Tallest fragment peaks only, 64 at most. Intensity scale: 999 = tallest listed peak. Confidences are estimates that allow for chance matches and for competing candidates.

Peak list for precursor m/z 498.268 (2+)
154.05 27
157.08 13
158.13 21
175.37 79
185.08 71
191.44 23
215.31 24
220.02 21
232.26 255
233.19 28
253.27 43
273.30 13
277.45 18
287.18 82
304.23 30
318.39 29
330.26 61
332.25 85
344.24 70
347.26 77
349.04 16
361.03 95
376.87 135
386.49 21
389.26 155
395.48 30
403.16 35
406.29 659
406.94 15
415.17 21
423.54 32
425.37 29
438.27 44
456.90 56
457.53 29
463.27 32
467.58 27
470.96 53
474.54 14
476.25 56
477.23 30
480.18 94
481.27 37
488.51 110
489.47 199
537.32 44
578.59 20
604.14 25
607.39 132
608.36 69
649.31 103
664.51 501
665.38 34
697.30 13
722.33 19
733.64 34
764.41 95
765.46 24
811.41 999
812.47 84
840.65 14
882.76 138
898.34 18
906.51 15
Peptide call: IAFGLFDGR
Probability: 75%
Competing matches: IAFGIFDGR [25%]
Precursor neutral mass: 994.521 Da
Ions assigned (first sequence): 158.13 [y1-NH3]; 175.37 [y1]; 185.08 [b2]; 232.26 [y2]; 330.26 [y3-NH3]; 332.25 [b3]; 347.26 [y3]; 389.26 [b4]; 406.29 [y7^2]; 476.25 [y4-H2O]; 489.47 [parent-H2O^2]; 607.39 [y5]; 608.36 [y5 M+1]; 649.31 [b6]; 664.51 [y6]; 665.38 [y6 M+1]; 764.41 [b7]; 765.46 [b7 M+1]; 811.41 [y7]; 812.47 [y7 M+1]; 882.76 [y8]

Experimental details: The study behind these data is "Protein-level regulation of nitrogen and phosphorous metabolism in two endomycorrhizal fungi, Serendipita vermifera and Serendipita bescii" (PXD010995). The sample was prepared from Serendipita vermifera MAFF 305830. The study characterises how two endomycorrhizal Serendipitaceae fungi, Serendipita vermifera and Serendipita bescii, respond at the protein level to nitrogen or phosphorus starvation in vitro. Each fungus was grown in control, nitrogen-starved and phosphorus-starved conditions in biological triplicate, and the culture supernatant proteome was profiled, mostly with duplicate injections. For digestion, trypsin was used. MS2 resolution: low (0.5 m/z tolerance).